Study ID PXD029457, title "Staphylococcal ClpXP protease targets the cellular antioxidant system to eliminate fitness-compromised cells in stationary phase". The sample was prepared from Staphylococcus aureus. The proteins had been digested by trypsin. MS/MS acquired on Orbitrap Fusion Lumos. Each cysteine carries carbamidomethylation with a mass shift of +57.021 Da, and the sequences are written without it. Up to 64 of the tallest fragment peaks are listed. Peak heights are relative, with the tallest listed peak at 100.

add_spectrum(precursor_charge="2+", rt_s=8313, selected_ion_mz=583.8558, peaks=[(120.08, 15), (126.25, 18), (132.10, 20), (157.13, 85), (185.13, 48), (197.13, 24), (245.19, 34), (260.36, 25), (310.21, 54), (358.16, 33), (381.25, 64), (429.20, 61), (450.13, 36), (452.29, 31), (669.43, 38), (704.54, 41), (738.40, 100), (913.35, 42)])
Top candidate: AIDELPVIALL (prob. 99%)
Modified residues: none
Calculated mass: 1165.6958 Da
Matched intensity: 68%
Backbone bonds with an ion: 5 of 10
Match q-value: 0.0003
Precursor neutral mass: 1165.697 Da
Termini: one end was not made by the enzyme
Peak labels: 132.10 is y1, 245.19 is y2, 185.13 is b2, 429.20 is b4, 738.40 is b7, 157.13 is a2, 197.13 is PV internal, 310.21 is LPV internal, 358.16 is IDE internal, 381.25 is PVIA internal